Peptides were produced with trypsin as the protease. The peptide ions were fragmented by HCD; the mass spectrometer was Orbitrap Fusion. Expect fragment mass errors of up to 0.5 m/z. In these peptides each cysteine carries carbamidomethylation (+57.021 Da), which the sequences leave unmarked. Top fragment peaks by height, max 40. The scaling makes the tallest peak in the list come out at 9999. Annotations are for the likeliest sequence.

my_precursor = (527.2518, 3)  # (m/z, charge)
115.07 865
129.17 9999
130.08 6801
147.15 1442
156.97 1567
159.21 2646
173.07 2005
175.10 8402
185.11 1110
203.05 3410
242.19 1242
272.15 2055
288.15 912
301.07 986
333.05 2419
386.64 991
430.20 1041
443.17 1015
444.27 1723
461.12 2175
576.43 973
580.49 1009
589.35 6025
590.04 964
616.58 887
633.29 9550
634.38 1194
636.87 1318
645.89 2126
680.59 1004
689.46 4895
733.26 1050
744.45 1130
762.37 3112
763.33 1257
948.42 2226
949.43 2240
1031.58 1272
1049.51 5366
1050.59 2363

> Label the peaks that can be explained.
147.15 → y1 +K
333.05 → y2 +W
461.12 → y3 +Q
633.29 → y5 +GD
762.37 → y6 +E
948.42 → y7 +W
1049.51 → y8 +T
589.35 → y9^2 +K
645.89 → y10^2 +L
689.46 → y11^2 +S
733.26 → y12^2 +S
203.05 → b2 +DS
129.17 → y1-H2O
443.17 → y3-H2O
444.27 → y3-NH3
580.49 → y9-H2O^2
636.87 → y10-H2O^2
185.11 → b2-H2O
272.15 → b3-H2O
175.10 → a2
159.21 → immonium W
634.38 → y5 isotope
763.33 → y6 isotope
1050.59 → y8 isotope

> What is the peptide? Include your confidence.
1) DSSLKTWEGDQWK (99%)